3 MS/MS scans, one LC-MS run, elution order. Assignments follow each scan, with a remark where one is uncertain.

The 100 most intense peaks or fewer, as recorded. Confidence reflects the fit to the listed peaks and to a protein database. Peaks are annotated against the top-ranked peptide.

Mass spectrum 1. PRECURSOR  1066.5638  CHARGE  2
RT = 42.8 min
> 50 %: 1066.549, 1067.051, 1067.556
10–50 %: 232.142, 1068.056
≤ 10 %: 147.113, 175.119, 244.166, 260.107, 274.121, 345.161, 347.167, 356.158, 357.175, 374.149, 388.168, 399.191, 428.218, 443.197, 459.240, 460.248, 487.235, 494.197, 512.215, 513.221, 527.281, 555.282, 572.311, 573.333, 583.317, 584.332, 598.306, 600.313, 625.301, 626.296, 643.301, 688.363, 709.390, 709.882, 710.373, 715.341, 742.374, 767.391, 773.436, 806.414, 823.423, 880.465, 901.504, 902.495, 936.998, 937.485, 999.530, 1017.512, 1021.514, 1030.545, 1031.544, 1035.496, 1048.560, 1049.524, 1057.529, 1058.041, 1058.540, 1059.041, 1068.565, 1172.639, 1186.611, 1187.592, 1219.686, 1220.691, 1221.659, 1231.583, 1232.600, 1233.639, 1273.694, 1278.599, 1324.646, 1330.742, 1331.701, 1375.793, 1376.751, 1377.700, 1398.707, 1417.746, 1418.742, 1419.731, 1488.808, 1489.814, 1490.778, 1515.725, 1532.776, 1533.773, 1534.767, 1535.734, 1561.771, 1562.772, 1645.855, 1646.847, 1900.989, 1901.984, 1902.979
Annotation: y1 175.119 | y2 232.142 | b2 260.107 | y3 347.167 | b3 374.149 | a4 459.240 | b4 487.235 | y5 573.333 | b5 600.313 | y14^2 709.390 | b6 715.341 | y7 773.436 | y16^2 823.423 | y9 901.504 | y18^2 936.998 | y10 1030.545 | y10+i 1031.544 | prec-H2O^2 1057.529 | prec-NH3^2 1058.041 | prec-NH3^2+i 1058.540 | prec-NH3^2+2i 1059.041 | prec^2 1066.549 | prec^2+i 1067.051 | prec^2+2i 1067.556 | prec^2+3i 1068.056 | y11 1172.639 | b11 1231.583 | y12 1273.694 | y13 1330.742 | y14 1417.746 | y14+i 1418.742 | y15 1532.776 | y15+i 1533.773 | y15+2i 1534.767 | y16 1645.855 | y16+i 1646.847 | b18 1900.989 | b18+i 1901.984 | b18+2i 1902.979
Top candidate: VC[+57.0215]NLIDSGTK[+14.0157]EGASILLDGR (0.90)
Chemical formula: C89H154N26O32S
Calculated mass: 2131.0943 Da
Error: +8.8 ppm
Protein: Methylmalonate-semialdehyde/malonate-semialdehyde dehydrogenase [acylating], mitochondrial (ALDH6A1, Q02252)
Protein's organism: Homo sapiens
Measured neutral mass: 2131.113 Da

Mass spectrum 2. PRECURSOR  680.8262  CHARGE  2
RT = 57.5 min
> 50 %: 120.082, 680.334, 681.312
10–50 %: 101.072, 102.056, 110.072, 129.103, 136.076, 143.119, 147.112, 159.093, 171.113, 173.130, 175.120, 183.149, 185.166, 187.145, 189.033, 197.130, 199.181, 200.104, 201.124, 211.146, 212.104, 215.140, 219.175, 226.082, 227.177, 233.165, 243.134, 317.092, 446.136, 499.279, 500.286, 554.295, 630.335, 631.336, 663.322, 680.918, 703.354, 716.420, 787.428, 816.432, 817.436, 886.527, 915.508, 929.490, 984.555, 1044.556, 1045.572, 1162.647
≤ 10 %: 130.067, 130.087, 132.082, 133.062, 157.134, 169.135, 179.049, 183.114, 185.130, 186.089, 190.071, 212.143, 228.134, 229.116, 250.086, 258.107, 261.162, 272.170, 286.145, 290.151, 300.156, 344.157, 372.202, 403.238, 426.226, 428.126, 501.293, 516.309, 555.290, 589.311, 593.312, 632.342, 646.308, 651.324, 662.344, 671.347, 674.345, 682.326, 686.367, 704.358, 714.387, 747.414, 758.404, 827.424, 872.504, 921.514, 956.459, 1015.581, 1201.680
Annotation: imm(Q) 101.072 | imm(E) 102.056 | imm(W) 159.093 | y1 175.120 | b1 189.033 | b2 317.092 | b3-H2O 428.126 | b3 446.136 | y4 589.311 | y5 703.354 | y5+i 704.358 | y6 816.432 | y6+i 817.436 | y7 915.508 | y8 1044.556
Top candidate: [+27.9949]-C[+57.0215]QEVINWLDR (0.90)
Chemical formula: C58H89N17O19S
Calculated mass: 1359.6241 Da
Error: +10.1 ppm
Protein: Heat shock-related 70 kDa protein 2 (HSPA2, P54652)
Protein's organism: Homo sapiens
Measured neutral mass: 1359.638 Da

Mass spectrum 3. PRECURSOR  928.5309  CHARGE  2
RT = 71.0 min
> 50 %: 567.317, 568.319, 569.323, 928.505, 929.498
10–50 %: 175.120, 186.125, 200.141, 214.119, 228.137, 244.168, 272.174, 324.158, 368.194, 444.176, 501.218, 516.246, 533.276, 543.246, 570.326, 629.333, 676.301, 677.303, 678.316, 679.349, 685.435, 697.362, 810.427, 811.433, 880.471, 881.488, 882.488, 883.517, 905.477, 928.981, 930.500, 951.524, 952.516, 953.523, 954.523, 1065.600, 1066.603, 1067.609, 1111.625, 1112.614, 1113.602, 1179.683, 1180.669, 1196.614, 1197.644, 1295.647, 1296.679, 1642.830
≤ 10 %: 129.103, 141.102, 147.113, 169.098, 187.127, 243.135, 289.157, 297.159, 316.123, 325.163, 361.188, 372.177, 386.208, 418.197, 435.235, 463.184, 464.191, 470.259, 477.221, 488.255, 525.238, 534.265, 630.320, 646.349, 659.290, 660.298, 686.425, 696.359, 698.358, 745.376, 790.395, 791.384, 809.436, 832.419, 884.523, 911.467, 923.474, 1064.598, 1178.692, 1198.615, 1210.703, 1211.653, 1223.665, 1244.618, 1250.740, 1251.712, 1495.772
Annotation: y1-H2O 129.103 | y1 147.113 | y2-H2O 186.125 | y2-H2O+i 187.127 | a2 200.141 | b2 228.137 | b3-H2O 297.159 | b4-H2O 368.194 | b4 386.208 | b5 533.276 | b6 646.349 | y7 685.435 | y9 883.517 | y9+i 884.523 | y11 1111.625 | y12 1210.703
Top candidate: [+57.0215]-GISAFLVPMPTPGLTLGK (0.35)
Measured neutral mass: 1855.047 Da

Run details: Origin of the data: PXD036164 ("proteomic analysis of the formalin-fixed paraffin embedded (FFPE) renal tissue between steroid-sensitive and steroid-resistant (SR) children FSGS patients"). Source organism: Homo sapiens. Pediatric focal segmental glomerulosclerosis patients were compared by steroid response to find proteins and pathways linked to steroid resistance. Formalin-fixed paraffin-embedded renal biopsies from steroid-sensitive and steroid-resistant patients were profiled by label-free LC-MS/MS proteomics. Experimental condition: material: kidney biopsy, formalin-fixed paraffin-embedded; clinical group: focal segmental glomerulosclerosis (children). Digest: trypsin. Note that the data were acquired on Q Exactive HF with HCD fragmentation.